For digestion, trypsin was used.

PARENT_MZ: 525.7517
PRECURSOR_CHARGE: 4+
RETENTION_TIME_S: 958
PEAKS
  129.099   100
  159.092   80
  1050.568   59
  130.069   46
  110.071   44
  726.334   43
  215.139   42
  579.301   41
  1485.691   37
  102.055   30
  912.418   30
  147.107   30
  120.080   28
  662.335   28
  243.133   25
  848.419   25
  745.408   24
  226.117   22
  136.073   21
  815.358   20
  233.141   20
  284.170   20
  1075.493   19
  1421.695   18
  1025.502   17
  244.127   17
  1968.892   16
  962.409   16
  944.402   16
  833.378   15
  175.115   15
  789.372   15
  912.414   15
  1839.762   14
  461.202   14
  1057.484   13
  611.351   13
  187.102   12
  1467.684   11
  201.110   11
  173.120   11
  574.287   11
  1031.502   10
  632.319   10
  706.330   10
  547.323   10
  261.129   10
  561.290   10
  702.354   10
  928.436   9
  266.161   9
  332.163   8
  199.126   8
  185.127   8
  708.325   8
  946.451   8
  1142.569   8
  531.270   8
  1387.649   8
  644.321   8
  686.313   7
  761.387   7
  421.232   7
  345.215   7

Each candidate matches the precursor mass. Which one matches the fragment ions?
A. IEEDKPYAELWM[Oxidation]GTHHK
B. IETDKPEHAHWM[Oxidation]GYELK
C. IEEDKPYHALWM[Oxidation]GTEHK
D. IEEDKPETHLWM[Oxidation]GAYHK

A, IEEDKPYAELWM[Oxidation]GTHHK.

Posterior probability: 0.99
Identified fragments: 284.170 [y2] | 421.232 [y3] | 579.301 [y5] | 726.334 [y6] | 912.414 [y7] | 1025.502 [y8] | 1485.691 [y12] | 243.133 [b2] | 946.451 [b8] | 1075.493 [b9] | 266.161 [y2-18] | 561.290 [y5-18] | 662.335 [y6-64] | 708.325 [y6-18] | 848.419 [y7-64] | 686.313 [y11-17(2+)] | 1421.695 [y12-64] | 1467.684 [y12-18] | 1968.892 [y16-18] | 928.436 [b8-18] | 1057.484 [b9-18] | 215.139 [a2] | 461.202 [internal-PYAE] | 574.287 [internal-PYAEL] | 102.055 [immonium E] | 110.071 [immonium H] | 136.073 [immonium Y] | 159.092 [immonium W]